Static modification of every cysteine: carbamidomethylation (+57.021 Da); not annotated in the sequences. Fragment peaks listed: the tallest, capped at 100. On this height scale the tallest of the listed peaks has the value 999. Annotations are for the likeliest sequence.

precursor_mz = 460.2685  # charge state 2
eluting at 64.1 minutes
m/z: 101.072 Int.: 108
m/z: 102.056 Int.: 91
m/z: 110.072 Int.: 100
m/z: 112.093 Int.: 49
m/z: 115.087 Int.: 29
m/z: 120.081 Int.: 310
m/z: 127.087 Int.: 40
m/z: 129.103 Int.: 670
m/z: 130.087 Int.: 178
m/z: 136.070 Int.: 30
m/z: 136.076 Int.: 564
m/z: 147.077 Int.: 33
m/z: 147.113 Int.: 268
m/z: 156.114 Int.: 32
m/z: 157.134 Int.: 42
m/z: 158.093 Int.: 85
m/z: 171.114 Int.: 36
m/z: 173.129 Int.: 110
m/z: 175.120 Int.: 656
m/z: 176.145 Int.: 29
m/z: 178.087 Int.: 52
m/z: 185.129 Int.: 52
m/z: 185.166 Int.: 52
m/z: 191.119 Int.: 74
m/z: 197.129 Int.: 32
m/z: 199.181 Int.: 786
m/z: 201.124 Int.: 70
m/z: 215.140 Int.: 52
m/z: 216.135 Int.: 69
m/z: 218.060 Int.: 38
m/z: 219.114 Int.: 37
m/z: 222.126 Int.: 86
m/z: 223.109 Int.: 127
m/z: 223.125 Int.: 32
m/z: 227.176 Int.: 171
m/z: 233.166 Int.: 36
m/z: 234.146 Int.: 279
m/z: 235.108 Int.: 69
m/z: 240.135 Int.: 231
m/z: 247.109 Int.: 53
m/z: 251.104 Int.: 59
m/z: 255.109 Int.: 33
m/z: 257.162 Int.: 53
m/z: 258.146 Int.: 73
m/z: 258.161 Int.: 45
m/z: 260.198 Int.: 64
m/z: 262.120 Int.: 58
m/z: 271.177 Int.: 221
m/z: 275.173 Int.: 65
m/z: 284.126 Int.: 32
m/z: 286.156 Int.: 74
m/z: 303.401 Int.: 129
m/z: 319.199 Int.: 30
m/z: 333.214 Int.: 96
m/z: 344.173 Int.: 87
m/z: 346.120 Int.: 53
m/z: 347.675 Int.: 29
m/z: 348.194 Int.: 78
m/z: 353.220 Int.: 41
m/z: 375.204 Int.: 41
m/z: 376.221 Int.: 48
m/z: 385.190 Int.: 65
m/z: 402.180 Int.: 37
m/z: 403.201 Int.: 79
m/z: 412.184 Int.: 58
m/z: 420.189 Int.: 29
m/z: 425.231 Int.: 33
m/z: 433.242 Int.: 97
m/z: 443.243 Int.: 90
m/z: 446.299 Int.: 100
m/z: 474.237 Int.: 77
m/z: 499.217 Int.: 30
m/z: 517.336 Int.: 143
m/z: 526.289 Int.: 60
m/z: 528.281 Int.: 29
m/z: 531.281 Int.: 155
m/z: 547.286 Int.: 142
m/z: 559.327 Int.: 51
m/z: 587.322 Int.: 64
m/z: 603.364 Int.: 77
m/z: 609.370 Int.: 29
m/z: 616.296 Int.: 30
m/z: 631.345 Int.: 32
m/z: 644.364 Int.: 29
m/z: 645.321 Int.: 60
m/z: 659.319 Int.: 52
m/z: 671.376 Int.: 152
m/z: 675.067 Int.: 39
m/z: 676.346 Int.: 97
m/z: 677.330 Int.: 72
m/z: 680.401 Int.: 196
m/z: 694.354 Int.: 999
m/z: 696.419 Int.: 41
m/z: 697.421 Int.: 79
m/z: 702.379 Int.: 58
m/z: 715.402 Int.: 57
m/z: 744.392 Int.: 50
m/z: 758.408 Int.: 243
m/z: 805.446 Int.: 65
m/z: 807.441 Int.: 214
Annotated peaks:
imm. Q	101.072
y1-H2O	129.103
y1-NH3	130.087
imm. Y	136.076
y1	147.113
y4-NH3 2+	215.140
y2-H2O	216.135
b2-H2O	222.126
b2-NH3	223.109
y2	234.146
b2	240.135
y3	333.214
int(YAL)	348.194
a3	375.204
b3-H2O	385.190
b3	403.201
y4	446.299
b4	474.237
y5	517.336
a5	559.327
b5	587.322
y6	680.401
Best hit: [-17.0265]-QKYALVSK
Probability correct: 99%
Also possible: none
Molecular formula: C43H70N10O12
Theoretical neutral mass: 918.5175 Da
Cleavages seen: 6 of 7
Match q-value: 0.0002
Protein match: Trifunctional enzyme subunit alpha, mitochondrial (Mtpalpha, Q9V397)
Position in protein: 671-678
Precursor neutral mass: 918.522 Da

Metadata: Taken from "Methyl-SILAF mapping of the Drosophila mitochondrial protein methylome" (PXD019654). This one is from Drosophila melanogaster. The proteins had been digested by trypsin. Fragmentation: HCD.